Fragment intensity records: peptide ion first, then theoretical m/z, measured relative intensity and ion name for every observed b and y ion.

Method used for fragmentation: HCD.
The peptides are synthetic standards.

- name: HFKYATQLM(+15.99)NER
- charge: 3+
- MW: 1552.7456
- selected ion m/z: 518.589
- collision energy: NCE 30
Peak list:
175.119|29 y1+
283.124|7 y4++
285.135|41 b2+
304.162|8 y2+
324.169|9 b5++
339.666|18 y5++
374.692|9 b6++
413.230|10 b3+
418.204|51 y3+
438.722|20 b7++
454.219|6 y7++
495.264|10 b8++
565.240|87 y4+
576.293|6 b4+
635.316|12 y10++
647.330|22 b5+
678.324|100 y5+
708.851|16 y11++
748.378|8 b6+
806.383|28 y6+
876.436|11 b7+
907.430|9 y7+
978.467|6 y8+
1141.531|10 y9+

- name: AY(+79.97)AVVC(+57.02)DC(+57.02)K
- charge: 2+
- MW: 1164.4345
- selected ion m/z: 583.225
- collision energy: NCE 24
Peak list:
147.113|11 y1+
307.143|19 y2+
315.074|62 b2+
386.111|63 b3+
422.170|11 y3+
485.180|68 b4+
547.706|3 y8++
582.201|77 y4+
584.248|24 b5+
681.269|100 y5+
744.279|5 b6+
780.338|33 y6+
851.375|64 y7+
859.306|4 b7+
1094.405|7 y8+

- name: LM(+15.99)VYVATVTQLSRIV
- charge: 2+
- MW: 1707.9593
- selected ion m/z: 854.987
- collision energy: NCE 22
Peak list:
231.170|6 y2+
261.127|37 b2+
360.195|35 b3+
387.271|21 y3+
474.303|23 y4+
523.258|27 b4+
587.388|13 y5+
622.327|42 b5+
693.364|21 b6+
715.446|12 y6+
739.905|100 b13++
796.447|62 b14++
816.494|46 y7+
893.480|17 b8+
915.562|13 y8+
994.528|6 b9+
1016.610|31 y9+
1087.647|60 y10+
1122.586|6 b10+
1186.715|27 y11+
1235.670|8 b11+
1349.779|23 y12+
1448.847|23 y13+
1478.804|6 b13+

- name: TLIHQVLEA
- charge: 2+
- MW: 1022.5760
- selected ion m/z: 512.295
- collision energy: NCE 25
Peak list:
215.139|16 b2+
219.098|24 y2+
332.182|9 y3+
346.708|19 b6++
403.250|19 b7++
465.282|6 b4+
467.771|28 b8++
593.341|18 b5+
692.409|100 b6+
696.367|3 y6+
805.493|97 b7+
809.452|10 y7+
934.536|27 b8+

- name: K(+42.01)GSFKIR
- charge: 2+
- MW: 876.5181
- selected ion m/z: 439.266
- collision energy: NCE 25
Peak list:
175.119|49 y1+
228.134|66 b2+
288.203|29 y2+
315.166|31 b3+
325.703|11 y5++
354.214|16 y6++
416.298|35 y3+
462.235|10 b4+
563.366|24 y4+
590.330|6 b5+
650.398|46 y5+
703.414|26 b6+
707.420|100 y6+

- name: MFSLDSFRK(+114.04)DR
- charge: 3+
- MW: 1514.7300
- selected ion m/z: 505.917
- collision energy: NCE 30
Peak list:
175.119|5 y1+
279.116|4 b2+
461.746|13 y6++
519.260|5 y7++
532.284|1 y3+
575.802|9 y8++
619.318|100 y9++
692.852|72 y10++

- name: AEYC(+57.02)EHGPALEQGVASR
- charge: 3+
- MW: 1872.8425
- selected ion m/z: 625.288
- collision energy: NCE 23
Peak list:
201.087|26 b2+
309.172|5 y6++
333.188|11 y3+
489.278|42 y5+
508.201|11 b9++
564.743|21 b10++
617.337|37 y6+
629.264|21 b11++
693.293|16 b12++
721.804|11 b13++
746.379|21 y7+
755.857|21 y14++
837.389|100 y15++
1015.394|16 b9+
1128.478|11 b10+
1257.521|5 b11+

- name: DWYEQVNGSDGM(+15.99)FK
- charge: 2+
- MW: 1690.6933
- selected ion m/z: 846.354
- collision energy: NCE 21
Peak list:
147.113|7 y1+
294.181|9 y2+
302.114|47 b2+
465.177|28 b3+
498.238|9 y4+
549.748|2 y10++
594.219|28 b4+
613.265|9 y5+
614.269|5 y11++
695.801|44 y12++
700.297|9 y6+
722.278|28 b5+
757.319|37 y7+
821.346|49 b6+
871.361|100 y8+
935.389|9 b7+
970.430|44 y9+
992.411|5 b8+
1079.443|5 b9+
1098.488|33 y10+
1227.531|33 y11+
1390.594|14 y12+